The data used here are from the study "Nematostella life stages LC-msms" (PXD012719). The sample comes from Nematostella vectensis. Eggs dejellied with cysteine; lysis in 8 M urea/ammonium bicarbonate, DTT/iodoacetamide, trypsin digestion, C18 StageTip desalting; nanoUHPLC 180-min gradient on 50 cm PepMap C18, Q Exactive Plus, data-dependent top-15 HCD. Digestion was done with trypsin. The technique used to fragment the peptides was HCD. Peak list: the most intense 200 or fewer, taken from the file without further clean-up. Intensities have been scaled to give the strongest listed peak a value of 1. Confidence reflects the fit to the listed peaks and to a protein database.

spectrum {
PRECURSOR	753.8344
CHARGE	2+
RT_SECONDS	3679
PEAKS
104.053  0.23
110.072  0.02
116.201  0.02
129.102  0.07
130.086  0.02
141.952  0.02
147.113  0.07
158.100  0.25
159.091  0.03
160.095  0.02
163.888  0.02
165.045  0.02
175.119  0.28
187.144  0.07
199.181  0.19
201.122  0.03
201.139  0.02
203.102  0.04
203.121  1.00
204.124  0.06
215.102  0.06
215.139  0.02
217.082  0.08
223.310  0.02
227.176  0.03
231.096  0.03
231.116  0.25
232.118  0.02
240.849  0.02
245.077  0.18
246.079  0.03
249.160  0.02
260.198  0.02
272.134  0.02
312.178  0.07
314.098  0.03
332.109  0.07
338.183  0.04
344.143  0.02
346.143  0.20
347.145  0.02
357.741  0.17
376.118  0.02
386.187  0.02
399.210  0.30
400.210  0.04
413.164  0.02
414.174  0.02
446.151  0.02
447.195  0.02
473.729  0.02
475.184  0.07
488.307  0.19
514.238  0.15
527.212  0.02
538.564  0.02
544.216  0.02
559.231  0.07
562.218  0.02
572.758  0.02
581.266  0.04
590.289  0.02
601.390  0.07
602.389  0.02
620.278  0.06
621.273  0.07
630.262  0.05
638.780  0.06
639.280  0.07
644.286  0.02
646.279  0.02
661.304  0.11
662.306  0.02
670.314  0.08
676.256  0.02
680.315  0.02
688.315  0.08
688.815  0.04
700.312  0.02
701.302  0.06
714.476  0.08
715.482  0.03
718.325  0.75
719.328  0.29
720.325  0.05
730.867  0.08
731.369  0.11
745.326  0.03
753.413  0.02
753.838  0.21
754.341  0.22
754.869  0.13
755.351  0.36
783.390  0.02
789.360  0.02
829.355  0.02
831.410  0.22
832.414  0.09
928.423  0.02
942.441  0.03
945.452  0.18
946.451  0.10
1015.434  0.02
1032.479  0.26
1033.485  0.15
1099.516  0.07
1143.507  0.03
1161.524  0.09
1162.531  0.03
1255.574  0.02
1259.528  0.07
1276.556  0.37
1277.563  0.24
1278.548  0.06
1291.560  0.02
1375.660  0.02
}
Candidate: MVDESNLGFDSHR (secure)
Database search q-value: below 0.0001
Taxon: Nematostella vectensis
Measured neutral mass: 1505.654 Da
Order not shown by the fragments: none
Annotation: 175.119 = y1, 312.178 = y2, 399.210 = y3, 514.238 = y4, 661.304 = y5, 718.325 = y6, 831.410 = y7, 945.452 = y8, 1032.479 = y9, 1161.524 = y10, 581.266 = y10²⁺, 1276.556 = y11, 638.780 = y11²⁺, 688.315 = y12²⁺, 231.116 = b2, 346.143 = b3, 475.184 = b4, 562.218 = b5, 676.256 = b6, 700.312 = y6-H2O, 701.302 = y6-NH3, 928.423 = y8-NH3, 1143.507 = y10-H2O, 572.758 = y10-NH3²⁺, 1259.528 = y11-NH3, 630.262 = y11-NH3²⁺, 203.121 = a2, 745.326 = precursor-NH3²⁺, 753.838 = precursor²⁺, 215.102 = internal VD, 217.082 = internal ES, 245.077 = internal DE, 314.098 = internal DES-H2O, 332.109 = internal DES, 344.143 = internal VDE, 446.151 = internal DESN, 104.053 = Imm-M, 110.072 = Imm-H, 204.124 = a2+i, 232.118 = b2+i, 246.079 = internal DE+i, 347.145 = b3+i, 400.210 = y3+i, 639.280 = y11²⁺+i, 662.306 = y5+i, 688.815 = y12²⁺+i, 719.328 = y6+i, 720.325 = y6+2i, 754.341 = precursor²⁺+i, 832.414 = y7+i, 946.451 = y8+i, 1033.485 = y9+i, 1162.531 = y10+i, 1277.563 = y11+i